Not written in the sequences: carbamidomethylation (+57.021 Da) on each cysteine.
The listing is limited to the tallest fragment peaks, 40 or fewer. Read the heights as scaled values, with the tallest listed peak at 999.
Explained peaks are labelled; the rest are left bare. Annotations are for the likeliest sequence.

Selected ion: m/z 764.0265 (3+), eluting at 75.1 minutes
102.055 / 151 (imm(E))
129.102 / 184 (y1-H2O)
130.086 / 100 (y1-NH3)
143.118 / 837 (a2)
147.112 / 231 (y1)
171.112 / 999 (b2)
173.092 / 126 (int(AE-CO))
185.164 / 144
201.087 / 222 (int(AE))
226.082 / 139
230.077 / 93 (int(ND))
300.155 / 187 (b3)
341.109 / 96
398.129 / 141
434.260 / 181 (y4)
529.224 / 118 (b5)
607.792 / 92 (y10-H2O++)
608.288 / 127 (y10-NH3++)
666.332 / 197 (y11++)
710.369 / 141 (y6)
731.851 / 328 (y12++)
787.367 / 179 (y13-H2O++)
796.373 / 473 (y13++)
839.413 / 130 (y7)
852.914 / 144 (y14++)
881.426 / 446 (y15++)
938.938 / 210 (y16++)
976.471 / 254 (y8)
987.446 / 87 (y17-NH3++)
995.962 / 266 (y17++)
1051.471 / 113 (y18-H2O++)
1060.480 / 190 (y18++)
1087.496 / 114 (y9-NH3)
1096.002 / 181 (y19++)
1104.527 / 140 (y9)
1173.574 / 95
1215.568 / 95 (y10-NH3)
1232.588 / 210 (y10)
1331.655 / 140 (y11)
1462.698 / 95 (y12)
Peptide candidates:
- VAENDGLEMVQQHEFESSIK 99%
Modifications: none
Chemical formula: C97H152N26O36S
Error: -0.3 ppm
Share of listed intensity explained: 93%
Bond coverage: 16 of 19
Neutral mass: 2289.058 Da

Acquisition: Sample organism: Marchantia polymorpha. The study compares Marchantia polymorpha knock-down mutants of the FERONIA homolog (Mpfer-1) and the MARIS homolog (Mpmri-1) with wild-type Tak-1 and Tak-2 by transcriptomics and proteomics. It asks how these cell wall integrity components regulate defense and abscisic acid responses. Conditions of this sample: run type: fraction series; material: thallus with rhizoids; pooled conditions: Tak-1, Tak-2, Mpfer-1, Mpmri-1; extract: strong cation exchange fractionation; fraction: SCX fraction 7. Proteolysis: trypsin. MS/MS on Q Exactive Plus, fragmentation by HCD.